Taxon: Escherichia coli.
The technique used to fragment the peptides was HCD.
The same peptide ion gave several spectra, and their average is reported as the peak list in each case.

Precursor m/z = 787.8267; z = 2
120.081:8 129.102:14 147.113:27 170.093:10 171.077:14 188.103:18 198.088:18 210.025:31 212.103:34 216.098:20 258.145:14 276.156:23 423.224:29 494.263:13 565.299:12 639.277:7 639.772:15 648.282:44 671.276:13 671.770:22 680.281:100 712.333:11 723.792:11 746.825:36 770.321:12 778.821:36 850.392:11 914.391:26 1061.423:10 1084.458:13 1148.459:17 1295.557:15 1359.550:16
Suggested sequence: QSPNSM[Oxidation]SDM[Oxidation]AAFEK, probability 99%
Mods: oxidation on M6 and oxidation on M9
Chemical formula: C63H99N17O26S2
Monoisotopic mass: 1573.6389 Da
Share of listed intensity explained: 82%
Backbone bonds with an ion: 11 of 13
Matched peaks:
120.081 8 immonium F
129.102 14 y1-H2O
147.113 27 y1
170.093 10 ?
171.077 14 ?
188.103 18 a2
198.088 18 b2-H2O
210.025 31 ?
212.103 34 internal-PN
216.098 20 b2
258.145 14 y2-H2O
276.156 23 y2
423.224 29 y3
494.263 13 y4
565.299 12 y5
639.277 7 ?
639.772 15 ?
648.282 44 y12-CH4SO^2+
671.276 13 y12-H2O^2+
671.770 22 y12-NH3^2+
680.281 100 y12^2+
712.333 11 y6
723.792 11 y13^2+
746.825 36 ?
770.321 12 ?
778.821 36 parent-H2O^2+
850.392 11 y8-CH4SO
914.391 26 y8
1061.423 10 y9
1084.458 13 y10-CH4SO
1148.459 17 y10
1295.557 15 y12-CH4SO
1359.550 16 y12